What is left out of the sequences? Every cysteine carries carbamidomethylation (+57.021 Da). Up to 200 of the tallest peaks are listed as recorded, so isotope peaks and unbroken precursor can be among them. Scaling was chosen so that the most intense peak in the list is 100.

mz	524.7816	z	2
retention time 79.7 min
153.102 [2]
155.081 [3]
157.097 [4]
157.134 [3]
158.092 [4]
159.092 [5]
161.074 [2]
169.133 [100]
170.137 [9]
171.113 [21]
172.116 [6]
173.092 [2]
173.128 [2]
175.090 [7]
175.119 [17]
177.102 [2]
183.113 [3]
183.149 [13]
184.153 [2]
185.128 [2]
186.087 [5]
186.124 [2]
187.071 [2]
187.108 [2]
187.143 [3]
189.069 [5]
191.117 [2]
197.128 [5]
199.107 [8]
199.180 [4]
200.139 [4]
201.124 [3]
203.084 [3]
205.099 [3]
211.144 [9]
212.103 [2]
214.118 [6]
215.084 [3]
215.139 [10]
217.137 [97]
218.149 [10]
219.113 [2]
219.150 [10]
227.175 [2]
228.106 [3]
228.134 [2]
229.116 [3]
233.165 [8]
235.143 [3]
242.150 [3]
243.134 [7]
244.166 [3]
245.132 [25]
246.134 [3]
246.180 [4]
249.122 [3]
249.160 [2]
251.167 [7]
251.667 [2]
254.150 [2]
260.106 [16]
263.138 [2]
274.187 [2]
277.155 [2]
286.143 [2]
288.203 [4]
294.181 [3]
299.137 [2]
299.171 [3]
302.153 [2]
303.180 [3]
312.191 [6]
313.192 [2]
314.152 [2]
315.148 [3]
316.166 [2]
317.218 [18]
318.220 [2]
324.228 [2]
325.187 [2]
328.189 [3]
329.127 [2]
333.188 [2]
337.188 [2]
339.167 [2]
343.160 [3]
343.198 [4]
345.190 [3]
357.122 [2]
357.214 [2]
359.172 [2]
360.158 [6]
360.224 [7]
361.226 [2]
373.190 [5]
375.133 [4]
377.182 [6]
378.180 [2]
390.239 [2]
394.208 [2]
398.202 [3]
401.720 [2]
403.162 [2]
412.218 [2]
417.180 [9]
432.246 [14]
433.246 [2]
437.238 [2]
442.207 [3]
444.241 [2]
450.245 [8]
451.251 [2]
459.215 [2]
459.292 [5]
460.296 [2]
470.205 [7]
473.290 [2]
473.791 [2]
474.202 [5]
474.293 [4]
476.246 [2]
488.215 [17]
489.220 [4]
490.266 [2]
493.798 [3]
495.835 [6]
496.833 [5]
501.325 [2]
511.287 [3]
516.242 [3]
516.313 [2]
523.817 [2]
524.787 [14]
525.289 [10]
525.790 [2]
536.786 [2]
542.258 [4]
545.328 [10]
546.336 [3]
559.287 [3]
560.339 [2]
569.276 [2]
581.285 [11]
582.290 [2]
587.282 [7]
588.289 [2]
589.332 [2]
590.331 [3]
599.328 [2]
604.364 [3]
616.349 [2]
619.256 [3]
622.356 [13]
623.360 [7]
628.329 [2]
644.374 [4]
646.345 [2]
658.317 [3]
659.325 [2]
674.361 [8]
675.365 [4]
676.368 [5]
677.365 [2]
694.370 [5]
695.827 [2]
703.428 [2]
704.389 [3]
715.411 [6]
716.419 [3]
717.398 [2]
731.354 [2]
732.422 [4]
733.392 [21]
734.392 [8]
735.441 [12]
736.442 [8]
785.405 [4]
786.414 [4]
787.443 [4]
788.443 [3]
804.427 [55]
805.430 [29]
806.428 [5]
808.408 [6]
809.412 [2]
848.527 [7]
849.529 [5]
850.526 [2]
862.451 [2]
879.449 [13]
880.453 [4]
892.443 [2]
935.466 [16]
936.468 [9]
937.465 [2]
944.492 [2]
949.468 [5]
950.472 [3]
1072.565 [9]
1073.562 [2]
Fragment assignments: 218.15 is y2 +AK, 317.22 is y3 +V, 432.25 is y4 +D, 545.33 is y5 +L, 676.37 is y6 +M, 733.39 is y7 +G, 804.43 is y8 +A, 935.47 is y9 +M, 245.13 is b2 +IM, 316.17 is b3 +A, 373.19 is b4 +G, 200.14 is y2-H2O, 201.12 is y2-NH3, 394.21 is y8-NH3²⁺, 217.14 is a2, 260.11 is internal MAG, 302.15 is internal GML, 360.16 is internal MLD, 417.18 is internal GMLD, 246.13 is b2+i, 318.22 is y3+i, 433.25 is y4+i, 546.34 is y5+i, 734.39 is y7+i, 805.43 is y8+i, 806.43 is y8+2i, 936.47 is y9+i, 937.47 is y9+2i
Proposed peptide: IMAGMLDVAK (prob. 0.99)
Mods: none
Theoretical neutral mass: 1047.5457 Da
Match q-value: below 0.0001
Protein match: NADH ubiquinone oxidoreductase, putative (SPO3772, Q5LLZ2)
Location: 246-255
Neutral mass: 1047.549 Da
Probably mixed in: TPLIYVNVK (2+), giving 199.11 is b2, 246.18 is y2, 312.19 is b3, 360.22 is y3, 459.29 is y4, 622.36 is y5, 735.44 is y6, 848.53 is y7

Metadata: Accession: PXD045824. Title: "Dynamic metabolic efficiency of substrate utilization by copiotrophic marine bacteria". The study's record names Alteromonas macleodii and Ruegeria pomeroyi DSS-3. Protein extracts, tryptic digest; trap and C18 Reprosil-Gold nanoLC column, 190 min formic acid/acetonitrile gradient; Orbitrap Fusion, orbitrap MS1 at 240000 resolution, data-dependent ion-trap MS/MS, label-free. Conditions of this sample: strain: DSS-3; material: cells; medium: glucose + acetate. Proteins were proteolysed with trypsin. What were the spectra measured on? Orbitrap Fusion.